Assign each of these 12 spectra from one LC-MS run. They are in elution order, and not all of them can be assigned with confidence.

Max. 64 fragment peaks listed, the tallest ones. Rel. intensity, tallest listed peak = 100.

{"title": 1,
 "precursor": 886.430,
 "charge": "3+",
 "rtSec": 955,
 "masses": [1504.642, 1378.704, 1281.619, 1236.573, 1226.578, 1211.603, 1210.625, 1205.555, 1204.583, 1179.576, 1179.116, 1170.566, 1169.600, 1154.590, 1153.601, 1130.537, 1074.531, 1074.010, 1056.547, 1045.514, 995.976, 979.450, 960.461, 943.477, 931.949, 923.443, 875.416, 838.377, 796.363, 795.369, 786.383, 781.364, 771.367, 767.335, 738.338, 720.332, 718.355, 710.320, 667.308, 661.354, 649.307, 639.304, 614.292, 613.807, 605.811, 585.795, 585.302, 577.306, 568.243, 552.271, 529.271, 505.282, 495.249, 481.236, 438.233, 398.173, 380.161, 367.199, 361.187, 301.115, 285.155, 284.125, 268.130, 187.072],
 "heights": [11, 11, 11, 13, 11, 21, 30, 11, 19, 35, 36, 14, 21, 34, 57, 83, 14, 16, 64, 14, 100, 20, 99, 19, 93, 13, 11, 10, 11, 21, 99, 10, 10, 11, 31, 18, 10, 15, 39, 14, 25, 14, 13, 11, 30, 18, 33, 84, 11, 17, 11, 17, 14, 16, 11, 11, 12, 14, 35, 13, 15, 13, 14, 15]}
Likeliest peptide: unidentified

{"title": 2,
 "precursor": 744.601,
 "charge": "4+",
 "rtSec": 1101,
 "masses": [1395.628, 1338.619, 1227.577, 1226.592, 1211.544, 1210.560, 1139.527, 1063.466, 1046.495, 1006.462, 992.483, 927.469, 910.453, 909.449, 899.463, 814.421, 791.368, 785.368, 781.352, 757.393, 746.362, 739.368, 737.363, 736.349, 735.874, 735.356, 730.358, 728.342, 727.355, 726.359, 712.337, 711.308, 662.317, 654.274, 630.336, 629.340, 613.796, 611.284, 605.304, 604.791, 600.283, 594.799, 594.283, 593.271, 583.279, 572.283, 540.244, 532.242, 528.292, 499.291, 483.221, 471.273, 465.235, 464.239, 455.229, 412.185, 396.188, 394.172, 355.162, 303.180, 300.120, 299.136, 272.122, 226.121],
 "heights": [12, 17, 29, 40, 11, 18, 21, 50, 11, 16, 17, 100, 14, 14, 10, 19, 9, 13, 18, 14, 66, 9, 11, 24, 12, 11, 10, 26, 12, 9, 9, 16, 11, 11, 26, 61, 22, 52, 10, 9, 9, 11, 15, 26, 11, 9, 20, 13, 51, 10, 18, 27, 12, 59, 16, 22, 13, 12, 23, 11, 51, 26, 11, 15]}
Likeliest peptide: GP(ox)P(ox)GAAGAP(ox)GPQGFQGPAGEP(ox)GEP(ox)GQTGPAGAR, moderate
Annotated peaks: {"927.47": "y10", "629.34": "y7", "464.24": "y10++", "611.28": "b8", "528.29": "y6", "300.12": "internal GEP(ox)", "1226.59": "y13", "471.27": "y5", "593.27": "b8-H2O", "299.14": "internal P(ox)GQ", "355.16": "internal P(ox)P(ox)GA", "412.19": "b5", "613.80": "y13++", "540.24": "b7", "814.42": "y9", "781.35": "b10", "1210.56": "b14", "483.22": "b6", "1338.62": "b15", "1006.46": "b12", "455.23": "y10-H2O++", "226.12": "internal PQ", "910.45": "y10-NH3", "757.39": "y8", "909.45": "y10-H2O", "396.19": "internal P(ox)GPQ", "394.17": "b5-H2O", "1395.63": "b16", "303.18": "y3", "604.79": "y13-H2O++", "600.28": "internal P(ox)GPQGF"}

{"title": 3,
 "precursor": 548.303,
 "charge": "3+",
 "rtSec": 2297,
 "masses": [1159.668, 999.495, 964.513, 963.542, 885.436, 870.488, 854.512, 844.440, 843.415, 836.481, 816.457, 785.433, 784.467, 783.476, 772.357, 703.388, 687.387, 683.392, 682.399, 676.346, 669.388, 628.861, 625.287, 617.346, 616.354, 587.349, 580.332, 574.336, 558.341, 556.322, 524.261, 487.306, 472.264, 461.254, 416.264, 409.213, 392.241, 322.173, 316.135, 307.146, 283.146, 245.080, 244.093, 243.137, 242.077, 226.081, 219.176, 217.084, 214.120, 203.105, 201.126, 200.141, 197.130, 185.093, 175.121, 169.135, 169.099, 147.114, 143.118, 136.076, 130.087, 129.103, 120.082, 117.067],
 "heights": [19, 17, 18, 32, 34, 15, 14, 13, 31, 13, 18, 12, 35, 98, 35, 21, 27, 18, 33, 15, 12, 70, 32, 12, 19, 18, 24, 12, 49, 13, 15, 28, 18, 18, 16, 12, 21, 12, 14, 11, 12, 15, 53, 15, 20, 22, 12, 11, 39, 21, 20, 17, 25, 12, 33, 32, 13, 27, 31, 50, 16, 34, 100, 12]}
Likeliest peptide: DANAK(me)LSELEAALQR, very low; else DANAKLSE(me)LEAALQR, very low; else D(me)ANAKLSELEAALQR, very low
Annotated peaks, taking the likeliest candidate: {"558.34": "y5", "175.12": "y1", "843.42": "b8", "487.31": "y4", "687.39": "y6", "416.26": "y3", "556.32": "y10-H2O++"}

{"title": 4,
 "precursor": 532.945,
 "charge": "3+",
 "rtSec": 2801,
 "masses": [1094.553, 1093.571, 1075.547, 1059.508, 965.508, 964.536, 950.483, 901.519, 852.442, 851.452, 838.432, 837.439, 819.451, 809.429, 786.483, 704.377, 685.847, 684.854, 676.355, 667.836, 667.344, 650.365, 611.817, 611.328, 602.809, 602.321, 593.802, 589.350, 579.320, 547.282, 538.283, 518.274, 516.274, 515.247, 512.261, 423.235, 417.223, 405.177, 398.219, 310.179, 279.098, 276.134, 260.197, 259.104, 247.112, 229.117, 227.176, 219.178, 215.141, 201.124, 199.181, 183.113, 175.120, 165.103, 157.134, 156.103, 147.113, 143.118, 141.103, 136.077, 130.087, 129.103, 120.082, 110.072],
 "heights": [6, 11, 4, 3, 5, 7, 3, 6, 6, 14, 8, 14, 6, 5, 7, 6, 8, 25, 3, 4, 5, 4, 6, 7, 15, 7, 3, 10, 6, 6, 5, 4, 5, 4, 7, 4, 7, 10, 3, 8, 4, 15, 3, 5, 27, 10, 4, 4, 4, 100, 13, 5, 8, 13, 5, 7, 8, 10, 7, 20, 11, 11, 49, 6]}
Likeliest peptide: DIFQEIFDK(me)HYK, high
Annotated peaks: {"201.12": "a2", "120.08": "immonium F", "684.85": "y10++", "136.08": "immonium Y", "602.81": "y9-NH3++", "276.13": "internal FQ", "851.45": "y6", "1093.57": "y8", "129.10": "y1-H2O", "130.09": "y1-NH3", "229.12": "b2", "405.18": "internal FQE", "589.35": "y4", "147.11": "y1", "310.18": "y2", "964.54": "y7", "602.32": "y9-H2O++", "611.33": "y9++", "417.22": "y6-H2O++", "547.28": "y8++", "110.07": "immonium H", "704.38": "y5", "538.28": "y8-H2O++", "1075.55": "y8-H2O", "676.36": "y10-NH3++"}

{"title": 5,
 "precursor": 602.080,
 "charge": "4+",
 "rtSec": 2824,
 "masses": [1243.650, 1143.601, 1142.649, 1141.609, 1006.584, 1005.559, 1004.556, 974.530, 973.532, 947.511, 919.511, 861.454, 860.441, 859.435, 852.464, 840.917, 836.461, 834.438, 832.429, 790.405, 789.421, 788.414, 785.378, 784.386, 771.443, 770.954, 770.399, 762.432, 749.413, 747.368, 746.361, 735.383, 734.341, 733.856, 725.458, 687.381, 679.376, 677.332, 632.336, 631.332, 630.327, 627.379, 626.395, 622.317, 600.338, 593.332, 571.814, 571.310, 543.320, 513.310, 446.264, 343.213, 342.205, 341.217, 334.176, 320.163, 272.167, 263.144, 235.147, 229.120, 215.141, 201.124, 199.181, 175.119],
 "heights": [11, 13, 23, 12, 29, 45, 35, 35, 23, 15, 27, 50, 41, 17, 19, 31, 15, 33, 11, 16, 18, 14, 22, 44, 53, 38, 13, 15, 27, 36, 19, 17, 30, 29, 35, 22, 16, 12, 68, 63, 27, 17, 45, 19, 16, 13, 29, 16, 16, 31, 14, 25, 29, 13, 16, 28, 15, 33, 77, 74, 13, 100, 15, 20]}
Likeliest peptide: K(me)GDVVIVLTGWRPGSGFTNTMR, very low; else KGD(me)VVIVLTGWRPGSGFTNTMR, very low
Annotated peaks, taking the likeliest candidate: {"626.40": "b6", "784.39": "y14++", "725.46": "b7", "513.31": "b5", "840.92": "y15++", "733.86": "y13++", "175.12": "y1"}

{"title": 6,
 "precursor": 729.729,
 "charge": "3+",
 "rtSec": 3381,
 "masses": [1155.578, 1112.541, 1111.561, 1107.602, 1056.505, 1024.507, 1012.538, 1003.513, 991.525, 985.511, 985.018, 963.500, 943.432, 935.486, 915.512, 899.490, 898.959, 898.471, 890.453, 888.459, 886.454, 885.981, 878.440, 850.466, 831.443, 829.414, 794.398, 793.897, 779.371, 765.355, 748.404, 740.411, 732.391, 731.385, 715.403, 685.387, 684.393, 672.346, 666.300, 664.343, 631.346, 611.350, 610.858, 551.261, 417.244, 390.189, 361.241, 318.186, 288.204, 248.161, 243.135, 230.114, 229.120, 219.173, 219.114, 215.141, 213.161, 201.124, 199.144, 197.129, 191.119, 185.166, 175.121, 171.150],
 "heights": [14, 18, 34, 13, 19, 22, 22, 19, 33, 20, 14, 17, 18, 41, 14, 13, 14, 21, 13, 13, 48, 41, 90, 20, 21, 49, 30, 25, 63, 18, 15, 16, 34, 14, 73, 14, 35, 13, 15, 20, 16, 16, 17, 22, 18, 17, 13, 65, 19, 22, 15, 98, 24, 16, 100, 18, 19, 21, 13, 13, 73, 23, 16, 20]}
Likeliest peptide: AFVVLASQFLSH(cam)DPEQLTK, moderate; else AFVVLASQFLSHD(cam)PEQLTK, very low
Annotated peaks, taking the likeliest candidate: {"219.11": "b2", "715.40": "y6", "191.12": "a2", "318.19": "b3", "829.41": "y14++", "935.49": "y16++", "794.40": "y13++ isotope", "793.90": "y13++", "248.16": "y2", "1024.51": "y8", "985.51": "y17++ isotope", "417.24": "b4", "985.02": "y17++", "361.24": "y3"}

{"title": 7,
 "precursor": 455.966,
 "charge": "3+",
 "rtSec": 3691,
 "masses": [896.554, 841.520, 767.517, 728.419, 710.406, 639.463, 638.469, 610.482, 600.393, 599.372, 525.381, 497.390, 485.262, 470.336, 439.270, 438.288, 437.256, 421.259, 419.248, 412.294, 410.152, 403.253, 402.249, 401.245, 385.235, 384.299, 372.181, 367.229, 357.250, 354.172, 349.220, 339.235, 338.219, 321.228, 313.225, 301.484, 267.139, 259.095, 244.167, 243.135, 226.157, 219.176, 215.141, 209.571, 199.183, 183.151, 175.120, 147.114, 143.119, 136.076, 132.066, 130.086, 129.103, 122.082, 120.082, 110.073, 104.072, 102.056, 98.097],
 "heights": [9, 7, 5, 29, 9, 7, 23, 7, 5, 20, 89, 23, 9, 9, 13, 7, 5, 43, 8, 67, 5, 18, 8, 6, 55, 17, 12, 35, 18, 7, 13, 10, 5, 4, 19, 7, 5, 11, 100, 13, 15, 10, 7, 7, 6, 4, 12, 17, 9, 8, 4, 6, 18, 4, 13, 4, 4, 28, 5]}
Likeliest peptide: K(me)GIVLLEELLPK, high
Annotated peaks: {"244.17": "y2", "525.38": "b5", "412.29": "b4", "421.26": "y7++", "728.42": "y6", "102.06": "immonium E", "638.47": "b6", "599.37": "y5", "313.23": "b3", "129.10": "y1-H2O", "357.25": "y3", "147.11": "y1", "384.30": "a4", "226.16": "y2-H2O", "243.14": "internal LE", "372.18": "internal LEE", "259.10": "internal EE", "470.34": "y4", "896.55": "b8", "485.26": "internal LLEE", "710.41": "y6-H2O", "841.52": "y7", "215.14": "internal LE-CO", "130.09": "y1-NH3", "767.52": "b7"}

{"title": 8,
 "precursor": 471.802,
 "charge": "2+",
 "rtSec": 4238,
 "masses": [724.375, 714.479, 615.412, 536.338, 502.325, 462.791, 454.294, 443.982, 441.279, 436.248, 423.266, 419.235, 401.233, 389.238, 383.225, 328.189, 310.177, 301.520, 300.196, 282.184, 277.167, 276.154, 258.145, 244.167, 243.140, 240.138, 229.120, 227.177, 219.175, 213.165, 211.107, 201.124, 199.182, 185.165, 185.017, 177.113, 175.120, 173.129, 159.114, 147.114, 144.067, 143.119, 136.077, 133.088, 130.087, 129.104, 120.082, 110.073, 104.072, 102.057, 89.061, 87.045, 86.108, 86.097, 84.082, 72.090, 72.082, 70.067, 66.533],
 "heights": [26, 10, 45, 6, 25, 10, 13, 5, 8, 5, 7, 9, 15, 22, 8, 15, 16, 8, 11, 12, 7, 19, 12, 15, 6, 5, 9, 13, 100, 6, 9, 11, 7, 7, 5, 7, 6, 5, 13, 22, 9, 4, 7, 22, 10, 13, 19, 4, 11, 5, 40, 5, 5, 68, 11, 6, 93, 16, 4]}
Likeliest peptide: (fo)-LSVLLLEK, high
Annotated peaks: {"72.08": "immonium V", "86.10": "immonium L/I", "615.41": "y5", "502.33": "y4", "389.24": "y3", "147.11": "y1", "276.15": "y2", "310.18": "b3-H2O", "328.19": "b3", "227.18": "internal LL", "129.10": "y1-H2O", "258.15": "y2-H2O", "84.08": "immonium K-NH3", "201.12": "a2", "300.20": "a3", "714.48": "y6", "462.79": "prec-H2O++", "130.09": "y1-NH3", "211.11": "b2-H2O", "229.12": "b2", "441.28": "b4", "423.27": "b4-H2O", "199.18": "internal LL-CO", "102.06": "immonium E"}

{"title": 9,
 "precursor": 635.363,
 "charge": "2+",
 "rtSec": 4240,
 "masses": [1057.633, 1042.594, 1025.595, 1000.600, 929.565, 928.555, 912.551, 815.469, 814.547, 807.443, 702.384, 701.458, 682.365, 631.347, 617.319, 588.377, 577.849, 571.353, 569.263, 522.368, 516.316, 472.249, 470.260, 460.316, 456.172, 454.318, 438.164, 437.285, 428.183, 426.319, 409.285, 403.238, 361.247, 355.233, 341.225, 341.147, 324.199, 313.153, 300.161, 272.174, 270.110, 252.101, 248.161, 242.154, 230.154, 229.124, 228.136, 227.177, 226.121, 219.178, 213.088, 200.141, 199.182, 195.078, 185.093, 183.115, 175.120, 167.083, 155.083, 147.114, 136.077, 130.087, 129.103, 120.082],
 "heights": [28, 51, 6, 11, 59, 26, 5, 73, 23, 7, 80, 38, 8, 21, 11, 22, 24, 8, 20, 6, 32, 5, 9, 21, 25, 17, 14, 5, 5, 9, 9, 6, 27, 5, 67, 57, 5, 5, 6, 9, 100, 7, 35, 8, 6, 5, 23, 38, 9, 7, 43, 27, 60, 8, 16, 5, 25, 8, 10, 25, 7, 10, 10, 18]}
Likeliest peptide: (fo)-SPGADLLQVLTK, high
Annotated peaks: {"270.11": "b3", "199.18": "internal LL-CO", "929.57": "y8", "341.15": "b4", "213.09": "b2", "701.46": "y6", "227.18": "internal LL", "248.16": "y2", "1057.63": "y10", "361.25": "y3", "200.14": "internal QV-CO", "147.11": "y1", "456.17": "b5", "577.85": "y11++", "228.14": "internal QV", "814.55": "y7", "588.38": "y5", "460.32": "y4", "569.26": "b6", "185.09": "a2", "438.16": "b5-H2O", "1000.60": "y9", "129.10": "y1-H2O", "130.09": "y1-NH3", "155.08": "internal PG", "470.26": "internal DLLQ", "226.12": "internal PGA", "195.08": "b2-H2O", "571.35": "y5-NH3", "252.10": "b3-H2O", "230.15": "y2-H2O", "313.15": "a4", "912.55": "y8-NH3"}

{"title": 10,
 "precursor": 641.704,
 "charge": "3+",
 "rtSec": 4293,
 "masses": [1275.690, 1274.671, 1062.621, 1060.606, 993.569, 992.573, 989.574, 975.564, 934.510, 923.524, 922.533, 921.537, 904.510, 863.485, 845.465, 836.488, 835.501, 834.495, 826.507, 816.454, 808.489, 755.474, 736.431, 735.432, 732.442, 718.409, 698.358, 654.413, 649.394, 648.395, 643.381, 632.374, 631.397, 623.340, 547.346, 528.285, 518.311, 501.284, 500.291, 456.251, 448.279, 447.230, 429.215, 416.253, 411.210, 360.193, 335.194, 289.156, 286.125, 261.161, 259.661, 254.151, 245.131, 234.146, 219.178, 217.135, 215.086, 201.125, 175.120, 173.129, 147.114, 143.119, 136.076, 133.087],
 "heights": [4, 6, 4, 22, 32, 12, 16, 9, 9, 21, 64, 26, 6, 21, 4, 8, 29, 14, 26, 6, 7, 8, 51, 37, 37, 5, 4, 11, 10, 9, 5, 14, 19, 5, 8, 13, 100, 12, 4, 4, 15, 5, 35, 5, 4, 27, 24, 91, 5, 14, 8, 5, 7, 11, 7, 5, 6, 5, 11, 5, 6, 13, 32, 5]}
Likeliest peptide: GLVEK(me)LTAYAMTIPFVR, moderate; else GLVE(me)KLTAYAMTIPFVR, very low
Annotated peaks, taking the likeliest candidate: {"518.31": "y4", "732.44": "y6", "136.08": "immonium Y", "826.51": "b8", "1060.61": "b10", "863.49": "y7", "631.40": "y5", "989.57": "b9", "143.12": "a2", "501.28": "y4-NH3", "654.41": "b6", "175.12": "y1", "934.51": "y8", "259.66": "y4++", "755.47": "b7", "808.49": "b8-H2O", "1274.67": "b12-H2O", "816.45": "b15-H2O++", "845.47": "y7-H2O"}

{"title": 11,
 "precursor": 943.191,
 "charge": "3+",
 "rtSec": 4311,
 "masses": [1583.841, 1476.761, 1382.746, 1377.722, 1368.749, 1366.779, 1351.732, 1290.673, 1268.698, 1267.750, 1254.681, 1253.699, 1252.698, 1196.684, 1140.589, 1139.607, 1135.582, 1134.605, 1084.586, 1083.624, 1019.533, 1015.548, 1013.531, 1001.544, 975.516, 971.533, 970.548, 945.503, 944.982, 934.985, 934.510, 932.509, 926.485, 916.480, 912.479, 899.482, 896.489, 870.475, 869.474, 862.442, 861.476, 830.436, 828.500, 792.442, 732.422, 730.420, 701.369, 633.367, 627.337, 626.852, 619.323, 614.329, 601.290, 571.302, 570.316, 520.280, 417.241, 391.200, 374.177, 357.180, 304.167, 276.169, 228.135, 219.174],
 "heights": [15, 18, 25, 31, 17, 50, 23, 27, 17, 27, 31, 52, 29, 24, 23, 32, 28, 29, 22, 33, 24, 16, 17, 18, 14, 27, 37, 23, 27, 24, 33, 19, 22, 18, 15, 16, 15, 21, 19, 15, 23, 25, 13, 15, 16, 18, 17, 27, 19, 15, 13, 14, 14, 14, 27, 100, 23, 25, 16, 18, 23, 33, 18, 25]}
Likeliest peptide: VK(me)AEVQNLGGELVVSGVDSAMSLIQAAK, very low; else VKAEVQNLGGE(me)LVVSGVDSAMSLIQAAK, very low; else VKAE(me)VQNLGGELVVSGVDSAMSLIQAAK, very low
Annotated peaks, taking the likeliest candidate: {"1139.61": "b11", "1377.72": "y14", "1252.70": "b12", "1134.61": "y11", "1135.58": "y23-NH3++", "570.32": "b11++", "1290.67": "y13", "861.48": "y8", "1140.59": "b23-H2O++", "417.24": "y4", "1351.73": "b13", "932.51": "y9", "1001.54": "y10-H2O", "357.18": "internal EVQ", "228.14": "internal LGG", "1476.76": "y15", "626.85": "b12++", "896.49": "b18-NH3++", "975.52": "b20-NH3++"}

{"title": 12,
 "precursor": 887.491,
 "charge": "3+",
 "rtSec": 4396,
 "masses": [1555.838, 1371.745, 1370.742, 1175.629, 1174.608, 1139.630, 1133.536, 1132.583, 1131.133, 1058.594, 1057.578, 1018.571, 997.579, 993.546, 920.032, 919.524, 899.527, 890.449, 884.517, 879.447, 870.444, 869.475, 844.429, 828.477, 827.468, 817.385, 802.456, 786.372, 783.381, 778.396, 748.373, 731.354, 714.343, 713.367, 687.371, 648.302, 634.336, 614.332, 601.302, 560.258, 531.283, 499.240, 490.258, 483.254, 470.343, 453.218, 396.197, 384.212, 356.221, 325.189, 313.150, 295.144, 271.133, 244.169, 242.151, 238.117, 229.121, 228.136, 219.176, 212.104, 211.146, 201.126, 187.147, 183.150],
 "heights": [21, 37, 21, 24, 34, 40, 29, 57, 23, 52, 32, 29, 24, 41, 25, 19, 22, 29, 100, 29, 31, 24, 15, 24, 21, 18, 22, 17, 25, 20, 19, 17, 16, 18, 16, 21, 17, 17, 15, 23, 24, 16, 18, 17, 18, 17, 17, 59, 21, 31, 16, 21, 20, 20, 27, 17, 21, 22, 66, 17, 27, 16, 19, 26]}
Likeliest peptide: GPGTSFEFALAIVEALNGK(me)EVAAQVK, very low; else GPGTSFEFALAIVEALNGKE(me)VAAQVK, very low
Annotated peaks, taking the likeliest candidate: {"1174.61": "y22++", "1057.58": "y20++", "920.03": "y18++ isotope", "1131.13": "y21++", "827.47": "y16++", "1370.74": "y13", "356.22": "y3-H2O", "919.52": "y18++", "212.10": "b3", "313.15": "b4"}

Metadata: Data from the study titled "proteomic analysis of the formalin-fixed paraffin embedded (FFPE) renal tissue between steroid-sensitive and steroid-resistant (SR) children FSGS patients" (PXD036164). The sample was sourced from Homo sapiens. Proteins were proteolysed with trypsin. MS instrument: Q Exactive HF | fragmentation: HCD.